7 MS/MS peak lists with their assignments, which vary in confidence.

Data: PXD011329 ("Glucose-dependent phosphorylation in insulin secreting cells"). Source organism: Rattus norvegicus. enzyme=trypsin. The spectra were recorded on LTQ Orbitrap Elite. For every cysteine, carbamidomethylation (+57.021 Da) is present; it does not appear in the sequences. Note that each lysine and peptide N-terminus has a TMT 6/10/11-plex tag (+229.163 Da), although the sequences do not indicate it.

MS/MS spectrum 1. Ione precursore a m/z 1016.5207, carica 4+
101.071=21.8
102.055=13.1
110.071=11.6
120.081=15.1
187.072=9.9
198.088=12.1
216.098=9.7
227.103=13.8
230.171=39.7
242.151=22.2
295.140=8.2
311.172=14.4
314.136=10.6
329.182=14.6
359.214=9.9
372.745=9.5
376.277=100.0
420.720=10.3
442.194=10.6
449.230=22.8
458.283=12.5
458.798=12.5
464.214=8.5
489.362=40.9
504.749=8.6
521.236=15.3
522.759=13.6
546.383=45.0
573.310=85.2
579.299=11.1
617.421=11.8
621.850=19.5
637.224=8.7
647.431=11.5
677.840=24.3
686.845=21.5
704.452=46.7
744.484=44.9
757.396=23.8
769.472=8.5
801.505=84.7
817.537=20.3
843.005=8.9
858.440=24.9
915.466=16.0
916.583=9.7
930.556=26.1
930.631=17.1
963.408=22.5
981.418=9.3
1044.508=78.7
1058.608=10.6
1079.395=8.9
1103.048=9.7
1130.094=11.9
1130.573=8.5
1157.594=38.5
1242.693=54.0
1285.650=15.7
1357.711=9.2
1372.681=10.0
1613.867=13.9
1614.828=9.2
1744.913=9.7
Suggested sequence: LESKPS(+79.97)NGDSSSINQSADSGGTDNFVLISQLK
Conf.: very weak, 10%
Also possible: LESKPSNGDS(+79.97)SSINQSADSGGTDNFVLISQLK, very weak, 10%; LESKPSNGDSS(+79.97)SINQSADSGGTDNFVLISQLK, very weak, 10%; LESKPSNGDSSS(+79.97)INQSADSGGTDNFVLISQLK, very weak, 10%; other, weak, 60%
Localization is not certain.
Peak labels for the first candidate: y1 = 376.277, y4 = 704.452, y2 = 489.362, tag ion = 230.171, immonium Q = 101.071, y5 = 817.537, immonium F = 120.081, immonium E = 102.055, b4^2 = 458.798, y3 = 617.421, b4 = 916.583

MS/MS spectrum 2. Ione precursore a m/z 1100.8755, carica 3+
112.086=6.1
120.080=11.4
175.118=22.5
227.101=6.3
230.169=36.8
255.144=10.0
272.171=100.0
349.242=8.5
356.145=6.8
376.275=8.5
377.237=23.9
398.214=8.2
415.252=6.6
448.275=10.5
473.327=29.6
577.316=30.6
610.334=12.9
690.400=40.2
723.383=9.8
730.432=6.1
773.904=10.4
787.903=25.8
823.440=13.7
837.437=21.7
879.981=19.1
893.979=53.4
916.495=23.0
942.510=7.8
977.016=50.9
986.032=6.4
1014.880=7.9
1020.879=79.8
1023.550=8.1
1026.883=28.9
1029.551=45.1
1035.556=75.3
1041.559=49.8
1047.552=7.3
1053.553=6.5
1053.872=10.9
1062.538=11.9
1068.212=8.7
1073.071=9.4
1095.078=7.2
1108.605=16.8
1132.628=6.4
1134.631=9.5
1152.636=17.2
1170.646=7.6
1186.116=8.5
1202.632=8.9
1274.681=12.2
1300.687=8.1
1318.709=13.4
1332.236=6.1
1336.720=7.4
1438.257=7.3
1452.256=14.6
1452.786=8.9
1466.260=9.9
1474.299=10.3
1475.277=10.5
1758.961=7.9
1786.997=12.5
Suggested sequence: FAELPEFRPEEVLPS(+79.97)PTLQSLATS(+79.97)PR
Conf.: moderate, 65%
Also possible: FAELPEFRPEEVLPS(+79.97)PTLQS(+79.97)LATSPR, very weak, 25%
Localization is not certain.
Peak labels for the first candidate: y2 = 272.171, b13^2 = 893.979, b15-H3PO4^2 = 977.016, b4 = 690.400, tag ion = 230.169, b3 = 577.316, b11^2 = 787.903, b1 = 377.237, b6 = 916.495, y1 = 175.118, b12^2 = 837.437, y11-H3PO4 = 1152.636, b8^2 = 610.334, immonium F = 120.080, b2 = 448.275, y2-NH3 = 255.144, b10^2 = 723.383, b8-NH3 = 1202.632, p-H3PO4^3 = 1068.212, a1 = 349.242, b14^2 = 942.510, int PEE = 356.145, int PE = 227.101, immonium R-NH3 = 112.086

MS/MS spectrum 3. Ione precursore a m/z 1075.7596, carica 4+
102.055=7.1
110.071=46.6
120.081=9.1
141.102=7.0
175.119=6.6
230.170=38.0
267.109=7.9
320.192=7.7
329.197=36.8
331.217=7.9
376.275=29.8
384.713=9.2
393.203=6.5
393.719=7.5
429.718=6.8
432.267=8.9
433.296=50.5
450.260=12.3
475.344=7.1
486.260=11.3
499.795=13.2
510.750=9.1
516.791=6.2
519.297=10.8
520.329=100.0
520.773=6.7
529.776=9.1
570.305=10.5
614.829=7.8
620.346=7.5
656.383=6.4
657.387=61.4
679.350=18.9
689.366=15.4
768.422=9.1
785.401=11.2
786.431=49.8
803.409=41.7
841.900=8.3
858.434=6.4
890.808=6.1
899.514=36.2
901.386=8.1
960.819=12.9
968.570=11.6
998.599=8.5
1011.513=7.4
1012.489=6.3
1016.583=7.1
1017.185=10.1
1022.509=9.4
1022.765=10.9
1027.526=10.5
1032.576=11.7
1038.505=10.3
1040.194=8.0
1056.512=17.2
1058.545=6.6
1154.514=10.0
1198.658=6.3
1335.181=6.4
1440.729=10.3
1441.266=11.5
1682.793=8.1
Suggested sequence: TTSTS(+79.97)NPSS(+79.97)PAPDWYKDFVTDADAEVLEHSGK
Conf.: moderate, 80%
Also possible: TTSTS(+79.97)NPS(+79.97)SPAPDWYKDFVTDADAEVLEHSGK, very weak, 15%
Localization is not certain.
Peak labels for the first candidate: y3 = 520.329, y4 = 657.387, y2 = 433.296, y5 = 786.431, immonium H = 110.071, b6-H3PO4 = 803.409, tag ion = 230.170, y4^2 = 329.197, y6 = 899.514, y1 = 376.275, b5-H3PO4 = 689.366, y7^2 = 499.795, y21^3 = 960.819, y6^2 = 450.260, b3 = 519.297, y21^2 = 1440.729, y5-H2O^2 = 384.713, y5-H2O = 768.422, immonium F = 120.081, b2 = 432.267, b6 = 901.386, int EH = 267.109, b1 = 331.217, y4-H2O^2 = 320.192, y5^2 = 393.719, b4 = 620.346, immonium E = 102.055, y9 = 1198.658

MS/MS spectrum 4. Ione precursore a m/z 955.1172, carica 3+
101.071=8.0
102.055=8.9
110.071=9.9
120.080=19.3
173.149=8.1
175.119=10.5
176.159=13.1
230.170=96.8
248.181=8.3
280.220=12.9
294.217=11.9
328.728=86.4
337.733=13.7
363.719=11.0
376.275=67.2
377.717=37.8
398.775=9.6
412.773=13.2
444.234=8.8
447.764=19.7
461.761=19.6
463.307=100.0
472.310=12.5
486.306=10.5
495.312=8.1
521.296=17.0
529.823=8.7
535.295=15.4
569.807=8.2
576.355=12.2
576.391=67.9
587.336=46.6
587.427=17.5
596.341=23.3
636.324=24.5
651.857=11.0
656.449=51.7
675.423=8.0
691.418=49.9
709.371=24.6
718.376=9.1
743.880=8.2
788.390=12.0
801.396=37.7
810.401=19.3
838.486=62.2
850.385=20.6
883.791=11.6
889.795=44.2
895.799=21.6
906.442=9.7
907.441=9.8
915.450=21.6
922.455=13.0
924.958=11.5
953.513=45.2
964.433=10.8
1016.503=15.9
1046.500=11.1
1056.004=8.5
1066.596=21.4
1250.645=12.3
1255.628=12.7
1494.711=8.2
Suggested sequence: KS(+79.97)PAFSDEDS(+79.97)DLDFDISK
Conf.: very strong, 99%
Peak labels: y2 = 463.307, tag ion = 230.170, b2-H3PO4^2 = 328.728, y3 = 576.391, y1 = 376.275, y5 = 838.486, b2-H3PO4 = 656.449, y4 = 691.418, b7-H3PO4^2 = 587.336, y6 = 953.513, b2^2 = 377.717, b9-H3PO4^2 = 709.371, b7^2 = 636.324, y7 = 1066.596, b11-H3PO4^2 = 850.385, b4^2 = 461.761, immonium F = 120.080, b1 = 587.427, b5^2 = 535.295, b4-H3PO4^2 = 412.773, p-H3PO4^3 = 922.455, y9-H3PO4 = 1250.645, b1^2 = 294.217, b8-H3PO4^2 = 651.857, b13-H3PO4^2 = 964.433, b5-H3PO4^2 = 486.306, immonium E = 102.055, b6-H3PO4^2 = 529.823, b6-H2O^2 = 569.807, y11-H3PO4 = 1494.711

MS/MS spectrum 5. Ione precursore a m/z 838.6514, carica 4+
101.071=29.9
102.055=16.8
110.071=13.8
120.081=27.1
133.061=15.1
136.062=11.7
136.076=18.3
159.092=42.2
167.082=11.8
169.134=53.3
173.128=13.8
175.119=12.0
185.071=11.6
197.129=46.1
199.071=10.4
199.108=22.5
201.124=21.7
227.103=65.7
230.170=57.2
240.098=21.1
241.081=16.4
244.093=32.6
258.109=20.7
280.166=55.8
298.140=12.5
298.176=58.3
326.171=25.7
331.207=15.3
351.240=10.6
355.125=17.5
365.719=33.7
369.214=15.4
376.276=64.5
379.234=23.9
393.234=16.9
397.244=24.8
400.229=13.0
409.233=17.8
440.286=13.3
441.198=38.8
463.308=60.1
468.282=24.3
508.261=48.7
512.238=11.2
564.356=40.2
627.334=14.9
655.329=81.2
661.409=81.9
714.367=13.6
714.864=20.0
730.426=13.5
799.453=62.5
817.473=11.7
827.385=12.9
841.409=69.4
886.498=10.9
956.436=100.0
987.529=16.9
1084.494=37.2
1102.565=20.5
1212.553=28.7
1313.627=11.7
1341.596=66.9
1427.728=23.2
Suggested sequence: YDFWDQQEPVTVAPEVDTSSS(+79.97)PTSK
Conf.: very strong, 99%
Peak labels: b5 = 956.436, y4 = 661.409, b3 = 655.329, b4 = 841.409, b8 = 1341.596, int EP = 227.103, y1 = 376.276, y2 = 463.308, int PVT = 298.176, tag ion = 230.170, int PVT-H2O = 280.166, int PV-CO = 169.134, b2 = 508.261, int PV = 197.129, immonium W = 159.092, y3 = 564.356, int PEVD = 441.198, b6 = 1084.494, y5-H3PO4^2 = 365.719, int DQ = 244.093, immonium Q = 101.071, b7 = 1212.553, immonium F = 120.081, int EPV = 326.171, int PVTV = 397.244, int PVTVA = 468.282, int PT = 199.108, int VT = 201.124, int QE-H2O = 240.098, int QE = 258.109, immonium Y = 136.076, y6-H3PO4^2 = 409.233, b1 = 393.234, immonium E = 102.055, int TVAP = 369.214, y4^2 = 331.207, a3 = 627.334, int VT-CO = 173.128, y5-H3PO4 = 730.426, int APE = 298.140

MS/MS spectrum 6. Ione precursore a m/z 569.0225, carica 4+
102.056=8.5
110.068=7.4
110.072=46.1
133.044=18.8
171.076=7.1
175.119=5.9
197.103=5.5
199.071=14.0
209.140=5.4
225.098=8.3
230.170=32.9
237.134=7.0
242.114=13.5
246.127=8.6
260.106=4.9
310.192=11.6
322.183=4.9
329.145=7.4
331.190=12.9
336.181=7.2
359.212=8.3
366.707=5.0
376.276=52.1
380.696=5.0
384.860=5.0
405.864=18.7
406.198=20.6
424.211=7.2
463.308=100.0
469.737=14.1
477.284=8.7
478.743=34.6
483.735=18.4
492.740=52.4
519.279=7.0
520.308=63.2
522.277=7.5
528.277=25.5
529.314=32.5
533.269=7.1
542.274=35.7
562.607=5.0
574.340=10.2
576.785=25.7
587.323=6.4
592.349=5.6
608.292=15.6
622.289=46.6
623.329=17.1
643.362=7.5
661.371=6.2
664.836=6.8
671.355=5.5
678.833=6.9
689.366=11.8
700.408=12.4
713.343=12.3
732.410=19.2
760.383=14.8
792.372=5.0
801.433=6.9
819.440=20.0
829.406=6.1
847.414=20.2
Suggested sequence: EYTHSHVCISAS(+79.97)ESK
Conf.: strong, 95%
Peak labels: y2 = 463.308, b6^2 = 492.740, y1 = 376.276, b8^2 = 622.289, immonium H = 110.072, b7^2 = 542.274, tag ion = 230.170, b5 = 847.414, y6-H3PO4 = 819.440, y5-H3PO4 = 732.410, immonium C(cam) = 133.044, b6-H2O^2 = 483.735, b3 = 623.329, b4 = 760.383, y4-H3PO4^2 = 331.190, b10-H2O^2 = 713.343, y3-H2O = 574.340, immonium E = 102.056, b1 = 359.212, int HS = 225.098, b2 = 522.277, b5^2 = 424.211, b7-H2O^2 = 533.269, int HV = 237.134, b9^2 = 678.833, y4-H3PO4 = 661.371, b5-H2O = 829.406, y3 = 592.349, int HS-CO = 197.103, int HV-CO = 209.140, b12-H3PO4^2 = 792.372, y5-H3PO4^2 = 366.707, b4^2 = 380.696, int VC = 260.106

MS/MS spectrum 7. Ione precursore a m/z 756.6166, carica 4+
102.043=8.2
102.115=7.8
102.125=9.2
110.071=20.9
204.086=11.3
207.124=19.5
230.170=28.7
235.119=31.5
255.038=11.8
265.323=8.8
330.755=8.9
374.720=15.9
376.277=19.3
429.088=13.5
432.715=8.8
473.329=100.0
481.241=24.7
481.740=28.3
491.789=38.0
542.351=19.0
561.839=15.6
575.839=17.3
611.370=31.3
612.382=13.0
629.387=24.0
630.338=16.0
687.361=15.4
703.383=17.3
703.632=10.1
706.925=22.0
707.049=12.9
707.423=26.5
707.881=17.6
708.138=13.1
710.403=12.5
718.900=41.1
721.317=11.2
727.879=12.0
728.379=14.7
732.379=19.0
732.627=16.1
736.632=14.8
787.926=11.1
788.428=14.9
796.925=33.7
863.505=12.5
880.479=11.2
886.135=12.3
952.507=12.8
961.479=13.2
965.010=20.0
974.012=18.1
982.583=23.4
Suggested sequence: EEKHPASAQSS(+79.97)PSSTPHSS(+79.97)PK
Conf.: moderate, 65%
Also possible: EEKHPASAQSSPSST(+79.97)PHSS(+79.97)PK, very weak, 10%; EEKHPASAQS(+79.97)SPSSTPHSS(+79.97)PK, very weak, 10%; EEKHPASAQSSPS(+79.97)STPHSS(+79.97)PK, very weak, 5%
Localization is not certain.
Peak labels for the first candidate: y2 = 473.329, b9^2 = 718.900, b4^2 = 491.789, b11-H3PO4^2 = 796.925, tag ion = 230.170, y6^2 isotope = 481.740, y6^2 = 481.241, y4-H3PO4 = 629.387, b4 = 982.583, immonium H = 110.071, y1 = 376.277, y3-H3PO4 = 542.351, b6^2 = 575.839, y6 = 961.479, y6-H3PO4 = 863.505, y5^2 = 432.715